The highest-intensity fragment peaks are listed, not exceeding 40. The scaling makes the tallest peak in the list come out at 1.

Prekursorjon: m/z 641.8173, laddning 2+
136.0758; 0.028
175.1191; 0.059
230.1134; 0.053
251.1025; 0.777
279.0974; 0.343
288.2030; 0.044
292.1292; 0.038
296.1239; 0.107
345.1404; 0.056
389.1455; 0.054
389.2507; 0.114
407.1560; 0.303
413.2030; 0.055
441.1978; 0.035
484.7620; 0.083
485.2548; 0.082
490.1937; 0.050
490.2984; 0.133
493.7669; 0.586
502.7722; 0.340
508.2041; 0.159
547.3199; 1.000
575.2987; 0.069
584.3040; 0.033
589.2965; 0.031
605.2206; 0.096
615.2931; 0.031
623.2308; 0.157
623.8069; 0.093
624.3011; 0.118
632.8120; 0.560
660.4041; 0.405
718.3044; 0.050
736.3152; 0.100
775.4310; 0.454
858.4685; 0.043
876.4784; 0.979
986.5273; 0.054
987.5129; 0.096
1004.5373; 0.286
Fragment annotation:
m/z 175.1191: y1 +R
m/z 288.2030: y2 +L
m/z 389.2507: y3 +T
m/z 490.2984: y4 +T
m/z 547.3199: y5 +G
m/z 660.4041: y6 +I
m/z 775.4310: y7 +D
m/z 876.4784: y8 +T
m/z 1004.5373: y9 +Q
m/z 502.7722: y9^2
m/z 584.3040: y10^2 +Y
m/z 279.0974: b2 +DY
m/z 407.1560: b3 +Q
m/z 508.2041: b4 +T
m/z 623.2308: b5 +D
m/z 736.3152: b6 +I
m/z 858.4685: y8-H2O
m/z 986.5273: y9-H2O
m/z 987.5129: y9-NH3
m/z 493.7669: y9-H2O^2
m/z 575.2987: y10-H2O^2
m/z 389.1455: b3-H2O
m/z 490.1937: b4-H2O
m/z 605.2206: b5-H2O
m/z 718.3044: b6-H2O
m/z 251.1025: a2
m/z 632.8120: precursor-H2O^2
m/z 230.1134: int. QT
m/z 292.1292: int. YQ
m/z 345.1404: int. QTD
m/z 136.0758: Y immonium
Best match: DYQTDIGTTLR
Est. probability: 0.99
Elemental formula: C54H87N15O21 | Share of listed intensity explained: 92% | Bonds covered: 10 of 10 | Precursor neutral mass: 1281.620 Da | Order not fixed by the main ion series: none

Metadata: Recorded for this sample: run type: standard. Precursor fragmentation: HCD. No biological sample was used; the peptides were synthesised.